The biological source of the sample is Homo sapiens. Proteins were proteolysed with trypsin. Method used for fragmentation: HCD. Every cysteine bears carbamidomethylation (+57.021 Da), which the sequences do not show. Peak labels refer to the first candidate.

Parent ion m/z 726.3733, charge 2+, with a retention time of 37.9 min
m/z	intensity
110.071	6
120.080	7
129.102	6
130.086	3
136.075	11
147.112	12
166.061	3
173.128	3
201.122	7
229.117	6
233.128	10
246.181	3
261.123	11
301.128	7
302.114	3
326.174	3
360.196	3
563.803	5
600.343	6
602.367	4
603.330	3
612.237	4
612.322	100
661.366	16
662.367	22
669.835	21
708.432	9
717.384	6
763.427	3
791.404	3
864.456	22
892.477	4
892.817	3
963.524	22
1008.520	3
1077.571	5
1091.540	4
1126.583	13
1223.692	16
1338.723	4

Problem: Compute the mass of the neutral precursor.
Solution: Take the m/z, subtract 1.00728, multiply what remains by 2, and you get 1450.732 Da.

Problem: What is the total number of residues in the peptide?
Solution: 12 amino acid residues.

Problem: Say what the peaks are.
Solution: y1 +K 147.112, y5 602.367, y6 +D 717.384, y7 +F 864.456, y8 +V 963.524, y9 +Y 1126.583, y9^2 563.803, y10^2 +P 612.322, y11^2 +D 669.835, b2 +ID 229.117, b3 +P 326.174, y1-H2O 129.102, y1-NH3 130.086, a2 201.122, internal PY-CO 233.128, internal PY 261.123, imm. F 120.080, imm. Y 136.075

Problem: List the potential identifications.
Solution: IDPYVFDREGLK, 0.90